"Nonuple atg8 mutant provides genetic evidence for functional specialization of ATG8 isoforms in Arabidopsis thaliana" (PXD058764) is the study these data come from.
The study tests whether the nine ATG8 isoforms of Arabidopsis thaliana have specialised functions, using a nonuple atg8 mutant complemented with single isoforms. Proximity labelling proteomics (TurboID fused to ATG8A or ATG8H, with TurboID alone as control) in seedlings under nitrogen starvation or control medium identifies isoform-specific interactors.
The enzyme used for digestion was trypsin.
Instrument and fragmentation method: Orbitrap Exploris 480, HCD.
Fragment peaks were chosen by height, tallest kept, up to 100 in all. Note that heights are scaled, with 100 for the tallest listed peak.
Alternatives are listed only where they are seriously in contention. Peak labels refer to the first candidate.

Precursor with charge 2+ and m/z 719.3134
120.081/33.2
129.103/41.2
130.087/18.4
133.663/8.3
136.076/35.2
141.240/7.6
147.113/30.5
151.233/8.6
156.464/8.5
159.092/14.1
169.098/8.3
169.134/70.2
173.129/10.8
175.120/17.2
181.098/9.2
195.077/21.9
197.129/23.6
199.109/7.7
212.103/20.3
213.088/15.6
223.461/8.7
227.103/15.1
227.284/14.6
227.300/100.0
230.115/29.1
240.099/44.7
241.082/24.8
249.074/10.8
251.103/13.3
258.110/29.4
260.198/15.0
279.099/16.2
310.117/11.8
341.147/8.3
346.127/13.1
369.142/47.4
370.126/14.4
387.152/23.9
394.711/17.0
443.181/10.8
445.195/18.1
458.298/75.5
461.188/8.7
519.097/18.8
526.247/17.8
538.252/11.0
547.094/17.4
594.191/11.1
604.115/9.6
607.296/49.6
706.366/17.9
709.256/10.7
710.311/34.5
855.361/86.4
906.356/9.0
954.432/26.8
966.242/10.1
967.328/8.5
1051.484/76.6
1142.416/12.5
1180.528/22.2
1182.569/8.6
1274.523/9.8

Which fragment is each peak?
[(147.113, "y1"), (260.198, "y2"), (458.298, "y4"), (607.296, "y5"), (706.366, "y6"), (855.361, "y7"), (954.432, "y8"), (1051.484, "y9"), (526.247, "y9²⁺"), (1180.528, "y10"), (258.110, "b2"), (387.152, "b3"), (129.103, "y1-H2O"), (130.087, "y1-NH3"), (240.099, "b2-H2O"), (241.082, "b2-NH3"), (369.142, "b3-H2O"), (370.126, "b3-NH3"), (230.115, "a2"), (710.311, "prec-H2O²⁺"), (169.134, "internal PV-CO"), (181.098, "internal PT-H2O"), (197.129, "internal PV"), (199.109, "internal PT"), (227.103, "internal EP"), (249.074, "internal VC(mmts)"), (346.127, "internal PVC(mmts)"), (445.195, "internal PVC(mmts)V"), (461.188, "internal C(mmts)PTL"), (594.191, "internal PVC(mmts)VC(mmts)")]

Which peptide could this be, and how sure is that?
QEEPVC(mmts)VC(mmts)PTLK
Est. probability: 99%

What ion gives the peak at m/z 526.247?
m/z 526.247 is y9²⁺: the last 9 residues (PVCVCPTLK), charge 2+.

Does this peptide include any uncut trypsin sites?
It has none.

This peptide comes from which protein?
2S seed storage protein 3 (AT2S3, P15459), residues 101 to 112.